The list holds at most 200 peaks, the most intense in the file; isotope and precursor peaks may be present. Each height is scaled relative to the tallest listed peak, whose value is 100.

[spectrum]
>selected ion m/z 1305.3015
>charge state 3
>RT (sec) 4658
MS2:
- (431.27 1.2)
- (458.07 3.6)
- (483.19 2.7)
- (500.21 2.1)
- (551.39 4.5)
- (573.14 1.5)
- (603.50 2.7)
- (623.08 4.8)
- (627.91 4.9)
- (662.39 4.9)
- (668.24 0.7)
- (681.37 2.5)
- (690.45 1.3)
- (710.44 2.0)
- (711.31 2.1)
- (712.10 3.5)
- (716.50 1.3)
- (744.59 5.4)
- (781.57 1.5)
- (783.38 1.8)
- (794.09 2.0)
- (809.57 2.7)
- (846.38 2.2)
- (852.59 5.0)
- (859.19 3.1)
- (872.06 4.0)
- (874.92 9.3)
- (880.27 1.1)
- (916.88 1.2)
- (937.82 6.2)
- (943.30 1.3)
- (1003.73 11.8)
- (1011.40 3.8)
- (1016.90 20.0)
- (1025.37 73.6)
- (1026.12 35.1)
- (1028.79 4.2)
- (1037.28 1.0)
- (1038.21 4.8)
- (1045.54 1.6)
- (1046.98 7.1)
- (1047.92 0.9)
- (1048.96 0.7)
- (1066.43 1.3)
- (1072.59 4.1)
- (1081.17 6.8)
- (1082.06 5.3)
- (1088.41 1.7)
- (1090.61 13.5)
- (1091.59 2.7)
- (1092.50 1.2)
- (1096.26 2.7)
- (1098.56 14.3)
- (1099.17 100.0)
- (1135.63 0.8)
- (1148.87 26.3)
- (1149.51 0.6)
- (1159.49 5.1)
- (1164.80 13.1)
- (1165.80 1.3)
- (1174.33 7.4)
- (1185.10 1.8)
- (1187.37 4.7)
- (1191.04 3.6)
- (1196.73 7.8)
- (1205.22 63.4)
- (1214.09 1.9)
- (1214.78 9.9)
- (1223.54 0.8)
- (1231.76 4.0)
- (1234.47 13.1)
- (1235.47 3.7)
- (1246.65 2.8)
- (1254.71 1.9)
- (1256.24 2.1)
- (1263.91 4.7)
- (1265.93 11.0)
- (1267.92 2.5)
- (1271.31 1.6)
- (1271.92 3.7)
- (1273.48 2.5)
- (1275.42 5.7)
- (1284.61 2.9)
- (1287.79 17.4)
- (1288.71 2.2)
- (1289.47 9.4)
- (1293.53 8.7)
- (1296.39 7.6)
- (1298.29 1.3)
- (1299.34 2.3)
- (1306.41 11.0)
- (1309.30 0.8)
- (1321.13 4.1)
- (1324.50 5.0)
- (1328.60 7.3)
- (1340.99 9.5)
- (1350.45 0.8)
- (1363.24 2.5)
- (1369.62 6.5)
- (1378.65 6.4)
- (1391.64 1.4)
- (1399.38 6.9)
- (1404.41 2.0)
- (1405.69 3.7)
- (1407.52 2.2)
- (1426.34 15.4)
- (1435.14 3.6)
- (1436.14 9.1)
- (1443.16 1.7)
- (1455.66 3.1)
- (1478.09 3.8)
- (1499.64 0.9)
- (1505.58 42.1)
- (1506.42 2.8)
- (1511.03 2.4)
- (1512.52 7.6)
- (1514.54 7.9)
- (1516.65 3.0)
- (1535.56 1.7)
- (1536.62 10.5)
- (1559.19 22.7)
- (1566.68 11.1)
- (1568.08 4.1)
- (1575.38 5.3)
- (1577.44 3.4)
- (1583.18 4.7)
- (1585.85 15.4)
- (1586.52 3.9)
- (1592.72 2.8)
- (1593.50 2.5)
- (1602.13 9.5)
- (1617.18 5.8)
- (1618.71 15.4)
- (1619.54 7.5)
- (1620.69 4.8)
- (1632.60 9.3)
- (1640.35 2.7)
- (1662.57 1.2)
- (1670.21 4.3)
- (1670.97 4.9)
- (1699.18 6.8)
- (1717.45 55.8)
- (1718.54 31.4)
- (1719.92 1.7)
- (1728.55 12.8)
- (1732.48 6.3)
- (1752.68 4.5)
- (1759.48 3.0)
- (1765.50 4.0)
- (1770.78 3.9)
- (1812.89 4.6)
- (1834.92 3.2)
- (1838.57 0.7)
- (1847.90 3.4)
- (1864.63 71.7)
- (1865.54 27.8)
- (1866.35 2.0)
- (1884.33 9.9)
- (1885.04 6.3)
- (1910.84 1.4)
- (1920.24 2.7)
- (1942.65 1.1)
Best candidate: VSSIEQAIDEGYNVIVM[+15.9949]PGYAFAEAVVETAGDNPDVK
Confidence: 90%
Modified residues: oxidation on M17 | Elemental formula: C172H265N41O61S | Explained intensity: 46% | Backbone bonds with an ion: 8 of 36 | Protein match: Basic membrane protein A (SAMN02745229_00491, A0A1M5T516) | Residues: 124-160 | Protein's organism: Butyrivibrio fibrisolvens | Stretches of unproven order: V1-V14, P18-F22, A23-A30, G31-N33, P34-V36
What each peak is: y21++ 1099.17, y20++ 1025.37, b17 or y35++ 1864.63, y23++ 1205.22, b16 1717.45, b14 1505.58, b16 isotope 1718.54, y22++ 1148.87, y20-NH3++ or y20-H2O++ 1016.90, b27-H2O++ or y14-NH3 1426.34, b15 1618.71, b30++ 1585.85, b33++ 1728.55, b36++ 1884.33, y15 1514.54, b15 isotope 1619.54, b12-NH3 1275.42, y4 458.07, b14 isotope 1506.42

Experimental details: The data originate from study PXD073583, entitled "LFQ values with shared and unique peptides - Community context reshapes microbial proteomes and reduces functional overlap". Sample conditions: medium: YCFA medium. Digestion of the proteins employed trypsin. Precursor fragmentation: CID. The fragment scans are low resolution (about ±0.5 m/z).